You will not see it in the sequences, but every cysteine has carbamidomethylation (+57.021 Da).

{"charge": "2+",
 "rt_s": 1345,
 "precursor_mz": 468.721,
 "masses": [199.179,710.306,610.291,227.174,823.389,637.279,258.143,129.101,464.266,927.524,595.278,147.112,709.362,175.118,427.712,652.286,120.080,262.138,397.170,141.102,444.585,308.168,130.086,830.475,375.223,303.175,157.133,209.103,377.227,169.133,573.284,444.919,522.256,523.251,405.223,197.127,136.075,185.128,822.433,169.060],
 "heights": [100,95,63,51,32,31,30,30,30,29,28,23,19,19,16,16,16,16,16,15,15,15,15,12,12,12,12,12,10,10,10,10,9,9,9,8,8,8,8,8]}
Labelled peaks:
y1	147.112
y2	262.138
y3	375.223
y4	522.256
y5	637.279
y1-H2O	129.101
y1-NH3	130.086
y5-CH4SO	573.284
b2-H2O	169.060
b4-H2O	397.170
Leading candidate: EGLDM(ox)LDK
Est. probability: 90%
Formula: C38H65N9O16S | Calculated mass: 935.4270 Da | Intensity explained: 19% | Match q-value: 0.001 | Protein's organism: Caenorhabditis elegans | Neutral mass: 935.427 Da | Residues whose order the peaks leave open: E1-L3

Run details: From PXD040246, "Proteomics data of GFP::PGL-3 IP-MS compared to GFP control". This one is from Caenorhabditis elegans. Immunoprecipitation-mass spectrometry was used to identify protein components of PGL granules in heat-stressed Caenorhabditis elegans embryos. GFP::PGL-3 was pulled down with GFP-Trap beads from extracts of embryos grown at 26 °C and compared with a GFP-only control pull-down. Recorded for this sample: material: embryos; treatment: heat stress (26 °C); extract: GFP-Trap immunoprecipitation. The protein sample was treated with trypsin for digestion. The measurements used Orbitrap Exploris 480 as the mass spectrometer and HCD for fragmentation.